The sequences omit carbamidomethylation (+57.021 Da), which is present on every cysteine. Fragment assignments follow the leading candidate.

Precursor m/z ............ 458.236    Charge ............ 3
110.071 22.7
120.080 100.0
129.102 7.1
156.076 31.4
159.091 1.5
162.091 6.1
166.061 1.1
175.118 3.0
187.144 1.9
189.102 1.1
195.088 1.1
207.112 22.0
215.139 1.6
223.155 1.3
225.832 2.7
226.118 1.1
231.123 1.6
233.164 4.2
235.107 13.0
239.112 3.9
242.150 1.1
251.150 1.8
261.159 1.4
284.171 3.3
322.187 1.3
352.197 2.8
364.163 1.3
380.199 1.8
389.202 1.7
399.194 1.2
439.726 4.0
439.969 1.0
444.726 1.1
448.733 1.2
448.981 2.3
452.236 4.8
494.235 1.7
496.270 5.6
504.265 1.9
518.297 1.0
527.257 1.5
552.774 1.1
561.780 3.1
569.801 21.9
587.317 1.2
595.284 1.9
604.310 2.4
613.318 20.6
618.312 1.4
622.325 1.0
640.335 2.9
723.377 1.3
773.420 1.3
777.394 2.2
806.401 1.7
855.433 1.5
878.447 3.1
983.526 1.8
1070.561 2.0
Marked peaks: 156.076 [y1 +H], 284.171 [y2 +K], 399.194 [y3 +D], 527.257 [y4 +Q], 640.335 [y5 +L], 777.394 [y6 +H], 389.202 [y6(2+)], 878.447 [y7 +T], 439.726 [y7(2+)], 496.270 [y8(2+) +I], 569.801 [y9(2+) +F], 613.318 [y10(2+) +S], 235.107 [b2 +FS], 622.325 [y5-H2O], 380.199 [y6-H2O(2+)], 604.310 [y10-H2O(2+)], 364.163 [b3-H2O], 207.112 [a2], 452.236 [parent-H2O(3+)], 187.144 [int(IT-CO)], 215.139 [int(IT)], 223.155 [int(HL-CO)], 233.164 [int(FI-CO)], 239.112 [int(TH)], 242.150 [int(LQ)], 251.150 [int(HL)], 261.159 [int(FI)], 352.197 [int(ITH)], 494.235 [int(HLQD)], 110.071 [Imm-H], 120.080 [Imm-F]
Best hit: FSFITHLQDKH (confidence 0.99)
Chemical formula: C64H93N17O17 | Matched intensity: 84% | Cleavages seen: 10 of 10 | From protein: AT-rich interactive domain-containing protein 2 (ARID2, Q68CP9) | Location: 1680-1690 | Neutral mass: 1371.686 Da | Order not shown by the fragments: none

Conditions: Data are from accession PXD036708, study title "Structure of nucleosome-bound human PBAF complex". Species sampled: Homo sapiens. Experimental condition: strain: Expi293F; material: purified recombinant PBAF complex bound to acetylated nucleosome; treatment: DSS cross-linking with ADP-BeF3. The peptides result from digestion with trypsin. Mass spectrometer Q Exactive, fragmentation HCD.